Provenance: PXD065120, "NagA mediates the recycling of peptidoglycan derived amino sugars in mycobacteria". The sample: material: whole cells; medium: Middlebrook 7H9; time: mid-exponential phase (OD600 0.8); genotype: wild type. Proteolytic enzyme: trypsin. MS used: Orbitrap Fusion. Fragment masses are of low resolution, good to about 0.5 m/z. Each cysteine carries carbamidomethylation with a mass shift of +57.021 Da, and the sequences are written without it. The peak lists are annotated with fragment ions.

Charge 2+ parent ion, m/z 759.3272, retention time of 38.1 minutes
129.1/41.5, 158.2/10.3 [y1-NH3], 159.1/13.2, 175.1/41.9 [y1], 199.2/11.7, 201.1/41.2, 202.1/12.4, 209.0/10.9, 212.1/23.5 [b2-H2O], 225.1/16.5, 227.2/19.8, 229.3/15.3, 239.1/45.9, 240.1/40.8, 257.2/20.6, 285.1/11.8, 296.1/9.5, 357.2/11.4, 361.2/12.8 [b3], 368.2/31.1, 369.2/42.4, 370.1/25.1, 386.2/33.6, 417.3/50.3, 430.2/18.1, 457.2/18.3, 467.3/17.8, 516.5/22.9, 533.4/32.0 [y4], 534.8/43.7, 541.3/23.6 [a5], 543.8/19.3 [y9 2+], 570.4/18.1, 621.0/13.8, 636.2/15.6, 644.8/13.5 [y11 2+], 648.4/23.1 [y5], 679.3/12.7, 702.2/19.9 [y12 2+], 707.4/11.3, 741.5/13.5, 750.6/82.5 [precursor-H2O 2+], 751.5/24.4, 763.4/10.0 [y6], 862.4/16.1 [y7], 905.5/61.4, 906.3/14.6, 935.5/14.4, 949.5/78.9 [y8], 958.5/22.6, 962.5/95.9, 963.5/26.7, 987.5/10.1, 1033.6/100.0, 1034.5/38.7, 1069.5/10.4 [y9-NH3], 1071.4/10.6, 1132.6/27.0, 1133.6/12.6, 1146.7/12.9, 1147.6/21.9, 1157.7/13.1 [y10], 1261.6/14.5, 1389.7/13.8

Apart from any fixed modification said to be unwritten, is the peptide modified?
No, there is none to report.

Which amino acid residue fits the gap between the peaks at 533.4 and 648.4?
Gap of 115.0 observed, consistent with residue mass 115.0 for aspartate (D).

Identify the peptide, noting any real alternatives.
DNMAHSVDDMVQR (very strong)